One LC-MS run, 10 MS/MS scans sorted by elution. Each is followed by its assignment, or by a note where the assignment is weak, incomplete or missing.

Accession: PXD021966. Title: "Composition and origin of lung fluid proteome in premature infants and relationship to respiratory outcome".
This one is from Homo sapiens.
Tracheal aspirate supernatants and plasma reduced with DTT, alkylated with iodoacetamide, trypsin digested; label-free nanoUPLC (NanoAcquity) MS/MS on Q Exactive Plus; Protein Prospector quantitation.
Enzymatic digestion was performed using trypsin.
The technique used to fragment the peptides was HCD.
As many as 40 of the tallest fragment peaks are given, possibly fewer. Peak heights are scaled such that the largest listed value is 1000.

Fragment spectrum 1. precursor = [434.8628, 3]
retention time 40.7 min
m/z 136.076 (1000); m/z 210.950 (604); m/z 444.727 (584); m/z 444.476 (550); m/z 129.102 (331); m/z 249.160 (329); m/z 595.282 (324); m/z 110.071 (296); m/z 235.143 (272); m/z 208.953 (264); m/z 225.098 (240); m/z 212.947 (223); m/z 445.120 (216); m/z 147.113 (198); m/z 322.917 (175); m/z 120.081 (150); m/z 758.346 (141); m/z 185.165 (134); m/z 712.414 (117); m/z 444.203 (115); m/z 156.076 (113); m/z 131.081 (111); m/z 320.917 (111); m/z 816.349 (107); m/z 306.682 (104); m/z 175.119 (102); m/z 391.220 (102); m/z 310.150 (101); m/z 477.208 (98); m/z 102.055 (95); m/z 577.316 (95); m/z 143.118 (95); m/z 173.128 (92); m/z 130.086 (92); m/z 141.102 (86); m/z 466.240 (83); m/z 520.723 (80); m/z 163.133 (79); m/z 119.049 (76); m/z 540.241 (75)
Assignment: YVSHFETEGPH
Reliability: 90%
Modified residues: none; Matched intensity: 29%
Annotation: imm E at 102.055; imm H at 110.071; imm F at 120.081; imm Y at 136.076; y1 at 156.076; a2 at 235.143; y3 at 310.150; y8²⁺ at 477.208; y9²⁺ at 520.723; y5 at 540.241; y7 at 816.349

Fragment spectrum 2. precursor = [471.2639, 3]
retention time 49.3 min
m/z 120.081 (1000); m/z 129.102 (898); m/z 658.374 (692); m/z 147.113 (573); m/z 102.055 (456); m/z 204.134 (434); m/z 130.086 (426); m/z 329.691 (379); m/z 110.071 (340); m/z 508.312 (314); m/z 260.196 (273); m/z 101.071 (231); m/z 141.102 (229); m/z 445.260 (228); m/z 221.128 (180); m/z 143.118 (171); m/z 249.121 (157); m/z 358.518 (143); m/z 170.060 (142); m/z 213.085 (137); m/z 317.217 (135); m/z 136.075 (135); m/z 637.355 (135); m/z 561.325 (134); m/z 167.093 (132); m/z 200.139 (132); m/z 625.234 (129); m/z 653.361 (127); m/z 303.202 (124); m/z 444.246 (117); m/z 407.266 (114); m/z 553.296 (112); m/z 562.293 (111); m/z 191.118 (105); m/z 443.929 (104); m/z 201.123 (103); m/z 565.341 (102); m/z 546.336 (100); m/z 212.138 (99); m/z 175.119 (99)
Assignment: not identified

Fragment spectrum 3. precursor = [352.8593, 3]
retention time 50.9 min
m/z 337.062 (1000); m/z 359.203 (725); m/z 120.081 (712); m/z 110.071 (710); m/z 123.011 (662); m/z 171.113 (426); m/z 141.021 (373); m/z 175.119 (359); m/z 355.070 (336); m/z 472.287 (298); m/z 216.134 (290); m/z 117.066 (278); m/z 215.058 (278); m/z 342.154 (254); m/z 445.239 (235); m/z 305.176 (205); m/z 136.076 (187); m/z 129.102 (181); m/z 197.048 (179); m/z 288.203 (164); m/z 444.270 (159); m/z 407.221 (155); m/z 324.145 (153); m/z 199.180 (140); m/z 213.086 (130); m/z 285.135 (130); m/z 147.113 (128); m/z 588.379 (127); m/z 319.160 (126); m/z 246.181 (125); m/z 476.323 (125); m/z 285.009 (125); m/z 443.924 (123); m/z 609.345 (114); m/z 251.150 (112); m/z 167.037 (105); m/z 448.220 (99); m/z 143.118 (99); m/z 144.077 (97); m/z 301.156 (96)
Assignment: [Carbamidomethyl]-SVGFHLPSR
Reliability: 70%
Annotation: imm H at 110.071; a1 at 117.066; imm F at 120.081; y1 at 175.119; a2 at 216.134; y5²⁺ at 305.176; internal GFH at 342.154; y3 at 359.203; y7²⁺ at 407.221; b4 at 448.220; y4 at 472.287; y5 at 609.345

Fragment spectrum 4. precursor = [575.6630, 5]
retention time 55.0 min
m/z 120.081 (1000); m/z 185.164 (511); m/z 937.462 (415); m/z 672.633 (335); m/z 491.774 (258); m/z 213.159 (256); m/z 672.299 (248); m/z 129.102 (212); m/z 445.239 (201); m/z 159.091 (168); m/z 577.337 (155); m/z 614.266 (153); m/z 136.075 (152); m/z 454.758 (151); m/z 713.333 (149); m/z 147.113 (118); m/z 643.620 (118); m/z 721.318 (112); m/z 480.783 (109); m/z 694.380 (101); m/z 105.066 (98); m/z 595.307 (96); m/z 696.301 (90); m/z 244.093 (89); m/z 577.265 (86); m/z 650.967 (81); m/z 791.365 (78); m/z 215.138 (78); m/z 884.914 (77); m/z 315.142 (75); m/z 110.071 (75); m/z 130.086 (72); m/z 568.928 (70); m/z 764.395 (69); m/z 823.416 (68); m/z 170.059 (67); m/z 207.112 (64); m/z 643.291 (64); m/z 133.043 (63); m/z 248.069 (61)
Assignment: WQQGNVFSC[Carbamidomethyl]SVM[Oxidation]HEALH[Carbamidomethyl]NHYTQK
Reliability: 10%
Could also be: WQQGNVFSC[Carbamidomethyl]SVM[Oxidation]HEALHNH[Carbamidomethyl]YTQK (10%); WQQGNVFSC[Carbamidomethyl]SVM[Oxidation]H[Carbamidomethyl]EALHNHYTQK (10%)
The doubt is over which residue is modified.
Annotation (first sequence): imm H at 110.071; imm F at 120.081; y1-H2O at 129.102; y1-NH3 at 130.086; imm C(cam) at 133.043; imm Y at 136.075; y1 at 147.113; imm W at 159.091; b2 at 315.142; b5 at 614.266; y15³⁺ at 643.291; y15³⁺ M+1 at 643.620; y16³⁺ at 672.299; y16³⁺ M+1 at 672.633; b6-NH3 at 696.301; b6 at 713.333; y17³⁺ at 721.318; y12²⁺ at 791.365

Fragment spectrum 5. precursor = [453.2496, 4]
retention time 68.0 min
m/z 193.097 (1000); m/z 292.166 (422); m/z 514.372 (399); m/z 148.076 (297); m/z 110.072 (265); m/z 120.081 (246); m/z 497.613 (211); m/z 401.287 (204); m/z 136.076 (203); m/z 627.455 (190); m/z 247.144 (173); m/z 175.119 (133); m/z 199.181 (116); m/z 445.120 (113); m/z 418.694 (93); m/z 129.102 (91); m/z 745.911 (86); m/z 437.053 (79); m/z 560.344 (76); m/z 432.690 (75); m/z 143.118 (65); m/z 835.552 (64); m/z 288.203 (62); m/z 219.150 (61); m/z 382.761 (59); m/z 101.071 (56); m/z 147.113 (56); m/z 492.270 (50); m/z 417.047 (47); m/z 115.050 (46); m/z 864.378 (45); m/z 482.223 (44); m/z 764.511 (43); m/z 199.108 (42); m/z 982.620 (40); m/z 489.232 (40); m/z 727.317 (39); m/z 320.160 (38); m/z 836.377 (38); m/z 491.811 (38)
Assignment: [Carbamidomethyl]-YVGGQEHFAHLLILR
Reliability: 65%
Could also be: YVGGQE[Carbamidomethyl]HFAHLLILR (5%)
The doubt is over which residue is modified.
Annotation (first sequence): imm Q at 101.071; imm H at 110.072; internal GG at 115.050; imm F at 120.081; imm Y at 136.076; y1 at 175.119; a1 at 193.097; y2 at 288.203; a2 at 292.166; b2 at 320.160; y6²⁺ at 382.761; y3 at 401.287; y8²⁺ at 491.811; y13³⁺ at 497.613; y4 at 514.372; y9²⁺ at 560.344; y5 at 627.455; y13²⁺ at 745.911; y6 at 764.511; y7 at 835.552; y8 at 982.620

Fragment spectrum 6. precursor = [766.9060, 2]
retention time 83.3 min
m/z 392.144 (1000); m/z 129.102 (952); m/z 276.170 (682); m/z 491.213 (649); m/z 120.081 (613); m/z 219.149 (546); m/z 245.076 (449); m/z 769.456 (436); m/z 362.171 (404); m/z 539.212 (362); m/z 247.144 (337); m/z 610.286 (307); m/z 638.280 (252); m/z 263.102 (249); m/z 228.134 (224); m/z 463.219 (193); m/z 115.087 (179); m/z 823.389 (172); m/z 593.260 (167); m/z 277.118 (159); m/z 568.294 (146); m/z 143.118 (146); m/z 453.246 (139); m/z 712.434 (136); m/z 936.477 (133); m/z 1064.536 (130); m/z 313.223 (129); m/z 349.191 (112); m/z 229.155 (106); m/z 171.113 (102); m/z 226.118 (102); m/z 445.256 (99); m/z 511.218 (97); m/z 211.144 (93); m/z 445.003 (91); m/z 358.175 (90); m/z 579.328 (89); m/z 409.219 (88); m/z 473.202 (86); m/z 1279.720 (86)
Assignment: GLGLQQLDEGLFSR
Reliability: 90%
Modified residues: none; Matched intensity: 16%; From protein: Vasorin (VASN, Q6EMK4); Organism: Homo sapiens
Annotation: imm F at 120.081; a2 at 143.118; b2 at 171.113; b3 at 228.134; y3 at 409.219; y5 at 579.328; y7 at 823.389; y8 at 936.477; y9 at 1064.536

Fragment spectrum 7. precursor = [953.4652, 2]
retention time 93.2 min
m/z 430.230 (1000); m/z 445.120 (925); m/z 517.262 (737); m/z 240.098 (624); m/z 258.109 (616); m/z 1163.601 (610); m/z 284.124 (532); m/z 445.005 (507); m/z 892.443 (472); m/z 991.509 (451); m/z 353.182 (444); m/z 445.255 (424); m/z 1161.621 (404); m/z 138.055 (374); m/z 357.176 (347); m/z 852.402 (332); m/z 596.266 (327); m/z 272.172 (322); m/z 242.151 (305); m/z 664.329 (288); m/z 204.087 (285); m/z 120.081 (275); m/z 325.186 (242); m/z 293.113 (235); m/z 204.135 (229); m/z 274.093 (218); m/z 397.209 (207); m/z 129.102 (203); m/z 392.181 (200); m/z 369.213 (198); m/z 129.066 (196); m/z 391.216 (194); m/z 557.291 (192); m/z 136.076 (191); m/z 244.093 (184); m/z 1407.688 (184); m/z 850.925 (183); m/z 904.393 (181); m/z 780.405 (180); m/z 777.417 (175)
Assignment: EQLQDMGLVDLFSPE[Carbamidomethyl]K
Reliability: 60%
Could also be: EQLQDMGLVDLFSPEK[Carbamidomethyl] (10%)
The doubt is over which residue is modified.
Annotation (first sequence): imm F at 120.081; y1-H2O at 129.102; b2-H2O at 240.098; internal QL at 242.151; internal QD at 244.093; b2 at 258.109; internal PE[Carbamidomethyl] at 284.124; b3-H2O at 353.182; internal LQD at 357.176; y3 at 430.230; y4 at 517.262; b5-H2O at 596.266; y5 at 664.329; y6 at 777.417; y7 at 892.443; y8 at 991.509; y10 at 1161.621; y12 at 1407.688

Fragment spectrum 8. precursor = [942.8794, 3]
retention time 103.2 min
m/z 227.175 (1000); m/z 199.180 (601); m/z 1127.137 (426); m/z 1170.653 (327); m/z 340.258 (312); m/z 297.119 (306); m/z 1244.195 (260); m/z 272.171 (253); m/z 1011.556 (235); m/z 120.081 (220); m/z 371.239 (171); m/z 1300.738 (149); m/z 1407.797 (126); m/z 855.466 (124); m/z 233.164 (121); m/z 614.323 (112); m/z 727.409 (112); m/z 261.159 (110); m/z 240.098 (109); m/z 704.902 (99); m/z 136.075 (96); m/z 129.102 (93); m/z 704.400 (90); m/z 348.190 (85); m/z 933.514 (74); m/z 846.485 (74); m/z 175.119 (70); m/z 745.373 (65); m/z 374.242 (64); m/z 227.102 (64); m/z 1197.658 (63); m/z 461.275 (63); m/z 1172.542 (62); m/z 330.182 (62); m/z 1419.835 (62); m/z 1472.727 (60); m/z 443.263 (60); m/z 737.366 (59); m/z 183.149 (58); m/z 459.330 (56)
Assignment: LLLFSPSVVH[Carbamidomethyl]LGVPLSVGVQLQDVPR
Reliability: 65%
Annotation: imm F at 120.081; y1 at 175.119; a2 at 199.180; b2 at 227.175; internal LF-CO at 233.164; internal LF at 261.159; y2 at 272.171; internal LFS-H2O at 330.182; b3 at 340.258; internal LFS at 348.190; y3 at 371.239; internal LLF at 374.242; internal LLFS at 461.275; y5 at 614.323; y13²⁺ at 704.400; y13²⁺ M+1 at 704.902; y6 at 727.409; y7 at 855.466; y9 at 1011.556; y21²⁺ at 1127.137; y22²⁺ at 1170.653; y11 at 1197.658; y23²⁺ at 1244.195; y24²⁺ at 1300.738; y13 at 1407.797; b13 at 1419.835

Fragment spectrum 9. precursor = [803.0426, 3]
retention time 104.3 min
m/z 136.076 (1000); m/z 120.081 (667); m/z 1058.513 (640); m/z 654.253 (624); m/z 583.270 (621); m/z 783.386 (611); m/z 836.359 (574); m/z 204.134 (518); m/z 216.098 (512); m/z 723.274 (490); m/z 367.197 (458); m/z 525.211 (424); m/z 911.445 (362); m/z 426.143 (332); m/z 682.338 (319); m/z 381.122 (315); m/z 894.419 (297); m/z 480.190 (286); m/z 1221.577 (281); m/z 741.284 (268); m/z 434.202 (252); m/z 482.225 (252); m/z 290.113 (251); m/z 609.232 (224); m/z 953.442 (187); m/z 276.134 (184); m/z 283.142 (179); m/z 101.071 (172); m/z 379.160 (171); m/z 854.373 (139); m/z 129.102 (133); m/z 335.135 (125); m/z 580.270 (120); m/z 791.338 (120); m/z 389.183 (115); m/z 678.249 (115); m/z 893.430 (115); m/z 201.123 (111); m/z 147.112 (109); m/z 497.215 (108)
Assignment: E[Carbamidomethyl]PC[Carbamidomethyl]VESLVSQYFQTVTDYGK
Reliability: 55%
Could also be: [Carbamidomethyl]-EPC[Carbamidomethyl]VESLVSQYFQTVTDYGK (10%)
The doubt is over which residue is modified.
Annotation (first sequence): imm Q at 101.071; imm F at 120.081; y1-H2O at 129.102; imm Y at 136.076; y1 at 147.112; internal SL at 201.123; y2 at 204.134; internal SQ at 216.098; internal FQ at 276.134; y3 at 367.197; internal SQY at 379.160; b3-H2O at 426.143; y4 at 482.225; b4-H2O at 525.211; y5 at 583.270; b5-H2O at 654.253; y6 at 682.338; b6-H2O at 741.284; y7 at 783.386; b7-H2O at 854.373; y8-H2O at 893.430; y8-NH3 at 894.419; y8 at 911.445; b8-H2O at 953.442; y9 at 1058.513; y10 at 1221.577

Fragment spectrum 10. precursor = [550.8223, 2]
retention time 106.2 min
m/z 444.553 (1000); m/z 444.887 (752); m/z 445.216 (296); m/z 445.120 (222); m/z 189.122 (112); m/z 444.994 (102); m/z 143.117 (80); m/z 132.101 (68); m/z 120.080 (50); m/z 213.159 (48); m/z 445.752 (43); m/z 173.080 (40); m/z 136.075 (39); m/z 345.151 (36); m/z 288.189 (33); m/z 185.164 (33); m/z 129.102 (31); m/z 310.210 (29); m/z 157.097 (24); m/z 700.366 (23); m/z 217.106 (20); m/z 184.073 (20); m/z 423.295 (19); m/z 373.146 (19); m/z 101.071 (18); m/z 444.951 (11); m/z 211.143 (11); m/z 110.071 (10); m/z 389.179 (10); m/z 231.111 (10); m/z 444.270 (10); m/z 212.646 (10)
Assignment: EFNPLVIVGL
Reliability: 65%
Annotation: imm F at 120.080; y1 at 132.101; y2 at 189.122; y3 at 288.189; b3-H2O at 373.146; b6 at 700.366